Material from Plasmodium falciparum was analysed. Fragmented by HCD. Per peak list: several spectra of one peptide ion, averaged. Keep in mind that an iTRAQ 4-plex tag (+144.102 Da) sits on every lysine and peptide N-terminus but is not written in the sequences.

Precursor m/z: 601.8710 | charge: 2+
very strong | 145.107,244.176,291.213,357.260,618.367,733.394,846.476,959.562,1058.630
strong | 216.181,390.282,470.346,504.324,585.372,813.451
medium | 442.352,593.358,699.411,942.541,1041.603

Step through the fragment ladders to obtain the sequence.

The precursor at m/z 601.8710, charge 2+, has a neutral mass of 1201.727 Da.

y series (read from the C-terminus; start 19.018, water plus a proton):
y1 291.213: +272.195 = K(+144.10)
y2 390.282: +99.069 = V
y3 504.324: +114.042 = N
y4 618.367: +114.043 = N
y5 733.394: +115.027 = D
y6 846.476: +113.082 = L/I
y7 959.562: +113.086 = L/I
Remainder from the last y ion to MH+: 243.17 = V with the terminal +144.10

The b series goes from the N-terminus, and its starting value is a proton (1.007):
b1 244.176: +243.169 = V with the terminal +144.10
b2 357.260: +113.084 = L/I
b3 470.346: +113.086 = L/I
b4 585.372: +115.026 = D
b5 699.411: +114.039 = N
b6 813.451: +114.040 = N
Gap from the last b ion to MH+ - H2O: 371.27 = a gap (could be K(+144.10) + V, in either order)

Peptide: VILDNNVK | calculated mass: 1201.727 Da. The ladders do not distinguish L from I.

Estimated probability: 99%
Peak labels: {"291.213": "y1", "244.176": "b1", "145.107": "cleaved tag", "959.562": "y7", "618.367": "y4", "846.476": "y6", "357.260": "b2", "733.394": "y5", "390.282": "y2", "216.181": "a1", "585.372": "b4", "504.324": "y3", "813.451": "b6", "470.346": "b3", "699.411": "b5", "942.541": "y7-NH3", "593.358": "precursor-NH3^2+", "442.352": "a3"}